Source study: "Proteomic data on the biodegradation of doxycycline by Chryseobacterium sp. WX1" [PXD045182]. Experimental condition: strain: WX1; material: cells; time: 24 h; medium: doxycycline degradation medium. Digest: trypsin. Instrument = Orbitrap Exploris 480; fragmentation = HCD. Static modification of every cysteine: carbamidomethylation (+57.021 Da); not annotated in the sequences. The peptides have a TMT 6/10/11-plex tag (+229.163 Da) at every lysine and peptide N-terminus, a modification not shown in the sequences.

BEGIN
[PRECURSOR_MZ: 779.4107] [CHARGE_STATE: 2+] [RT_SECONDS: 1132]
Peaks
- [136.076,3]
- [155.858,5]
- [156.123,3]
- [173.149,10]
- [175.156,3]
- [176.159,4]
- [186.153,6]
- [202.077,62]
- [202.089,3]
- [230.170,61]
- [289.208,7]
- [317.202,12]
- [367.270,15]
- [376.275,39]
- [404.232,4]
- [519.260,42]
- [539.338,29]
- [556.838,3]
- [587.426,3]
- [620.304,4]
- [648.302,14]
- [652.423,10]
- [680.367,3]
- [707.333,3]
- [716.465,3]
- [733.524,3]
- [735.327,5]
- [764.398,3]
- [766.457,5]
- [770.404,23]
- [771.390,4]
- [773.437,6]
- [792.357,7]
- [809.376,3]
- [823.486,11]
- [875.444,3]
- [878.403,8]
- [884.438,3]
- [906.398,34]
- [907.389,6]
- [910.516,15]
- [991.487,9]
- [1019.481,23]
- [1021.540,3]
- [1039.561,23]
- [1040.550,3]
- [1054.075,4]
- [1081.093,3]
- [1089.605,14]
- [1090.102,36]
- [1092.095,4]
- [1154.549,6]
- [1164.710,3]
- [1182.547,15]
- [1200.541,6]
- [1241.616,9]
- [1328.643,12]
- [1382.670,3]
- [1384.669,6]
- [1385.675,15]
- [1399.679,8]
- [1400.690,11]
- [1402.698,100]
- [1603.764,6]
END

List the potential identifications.
SSDESGNIYK (0.99)

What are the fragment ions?
136.076 imm Y
230.170 cleaved tag
289.208 a1
317.202 b1
376.275 y1
404.232 b2
519.260 b3
539.338 y2
620.304 a4
648.302 b4
652.423 y3
735.327 b5
766.457 y4
770.404 prec-H2O^2+
792.357 b6
823.486 y5
878.403 a7
906.398 b7
910.516 y6
991.487 a8
1019.481 b8
1021.540 y7-H2O
1039.561 y7
1154.549 a9
1182.547 b9
1241.616 y9

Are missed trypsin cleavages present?
No.

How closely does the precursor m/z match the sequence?
The calculated value is m/z 779.4117, and the resulting error is -1.3 ppm.